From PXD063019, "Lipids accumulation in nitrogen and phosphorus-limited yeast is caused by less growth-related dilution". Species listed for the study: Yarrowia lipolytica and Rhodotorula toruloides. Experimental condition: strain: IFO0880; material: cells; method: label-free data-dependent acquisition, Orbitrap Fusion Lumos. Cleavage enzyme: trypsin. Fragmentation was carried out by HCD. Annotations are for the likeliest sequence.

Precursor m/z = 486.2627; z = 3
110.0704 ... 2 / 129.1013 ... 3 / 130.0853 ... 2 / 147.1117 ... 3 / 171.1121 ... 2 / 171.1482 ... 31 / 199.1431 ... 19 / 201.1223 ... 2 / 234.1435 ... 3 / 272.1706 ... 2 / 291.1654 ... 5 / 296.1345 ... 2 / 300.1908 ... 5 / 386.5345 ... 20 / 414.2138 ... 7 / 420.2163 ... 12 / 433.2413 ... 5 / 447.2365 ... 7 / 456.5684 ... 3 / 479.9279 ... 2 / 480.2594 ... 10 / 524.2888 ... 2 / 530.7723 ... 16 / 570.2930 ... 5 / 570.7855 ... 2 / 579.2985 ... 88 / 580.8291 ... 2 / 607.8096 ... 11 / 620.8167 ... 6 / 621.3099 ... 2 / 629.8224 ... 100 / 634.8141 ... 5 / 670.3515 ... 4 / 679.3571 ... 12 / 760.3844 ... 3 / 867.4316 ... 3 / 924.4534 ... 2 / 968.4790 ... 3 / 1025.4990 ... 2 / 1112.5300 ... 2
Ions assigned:
y1 +K	147.1117
y2 +S	234.1435
y3 +G	291.1654
y8	760.3844
y11²⁺ +SGR	530.7723
y12²⁺ +P	579.2985
y12³⁺	386.5345
y13²⁺ +T	629.8224
y13³⁺	420.2163
y14²⁺ +V	679.3571
b2 +VV	199.1431
b3 +T	300.1908
y1-H2O	129.1013
y1-NH3	130.0853
y12-H2O²⁺	570.2930
y12-NH3²⁺	570.7855
y13-H2O²⁺	620.8167
y13-NH3²⁺	621.3099
y14-H2O²⁺	670.3515
a2	171.1482
precursor-H2O³⁺	480.2594
internal-VT	201.1223
Rank 1: VVTPSGRPTAAEGSK, 0.99
Modified residues: none
Chemical formula: C61H105N19O22
Precursor mass error: -1.3 ppm
Intensity explained: 85%
Bond coverage: 8 of 14
Stretches of unproven order: S5-R7, P8-E12